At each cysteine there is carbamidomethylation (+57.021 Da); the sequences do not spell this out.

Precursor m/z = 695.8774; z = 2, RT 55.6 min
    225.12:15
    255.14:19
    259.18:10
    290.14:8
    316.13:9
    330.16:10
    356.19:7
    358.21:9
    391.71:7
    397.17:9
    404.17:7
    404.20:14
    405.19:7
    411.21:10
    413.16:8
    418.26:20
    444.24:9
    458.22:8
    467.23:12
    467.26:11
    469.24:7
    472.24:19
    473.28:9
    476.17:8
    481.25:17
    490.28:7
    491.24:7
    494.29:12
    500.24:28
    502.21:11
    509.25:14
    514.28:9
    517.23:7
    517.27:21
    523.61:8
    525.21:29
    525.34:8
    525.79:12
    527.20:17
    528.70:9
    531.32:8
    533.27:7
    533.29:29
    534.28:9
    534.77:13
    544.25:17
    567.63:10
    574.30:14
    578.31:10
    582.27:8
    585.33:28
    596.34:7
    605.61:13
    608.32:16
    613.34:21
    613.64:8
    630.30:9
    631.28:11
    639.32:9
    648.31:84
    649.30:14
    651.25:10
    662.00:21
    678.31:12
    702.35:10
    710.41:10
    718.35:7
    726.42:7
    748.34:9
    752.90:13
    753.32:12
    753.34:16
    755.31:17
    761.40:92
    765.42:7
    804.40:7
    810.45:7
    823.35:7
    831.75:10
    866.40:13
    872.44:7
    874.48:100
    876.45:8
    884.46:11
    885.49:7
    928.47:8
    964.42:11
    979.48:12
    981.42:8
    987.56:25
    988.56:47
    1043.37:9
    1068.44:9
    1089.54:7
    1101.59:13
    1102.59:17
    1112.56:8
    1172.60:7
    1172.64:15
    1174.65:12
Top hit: AFANILLN(+0.98)DIASK
Match probability: 0.98
Could also be: none in contention
Elemental formula: C63H103N15O20
Precursor mass error: -7.3 ppm
Matched intensity: 31%
Bond coverage: 8 of 12
Observed mass: 1389.740 Da
Matched peaks: [(290.14, "b3"), (418.26, "y4"), (494.29, "y9²⁺"), (500.24, "b5-NH3"), (533.29, "y5"), (578.31, "y11-NH3²⁺"), (630.30, "y6-H2O"), (631.28, "y6-NH3"), (648.31, "y6"), (726.42, "b7-NH3"), (761.40, "y7"), (874.48, "y8"), (987.56, "y9"), (1172.64, "y11")]

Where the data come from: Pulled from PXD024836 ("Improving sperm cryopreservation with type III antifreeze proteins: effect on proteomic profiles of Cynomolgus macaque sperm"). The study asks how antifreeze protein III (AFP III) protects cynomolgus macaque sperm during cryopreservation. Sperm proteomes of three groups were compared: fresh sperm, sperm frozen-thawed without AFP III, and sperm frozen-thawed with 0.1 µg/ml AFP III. Experimental condition: organism: Macaca fascicularis; material: sperm. Protein digestion was performed with trypsin. Instrument | timsTOF Pro.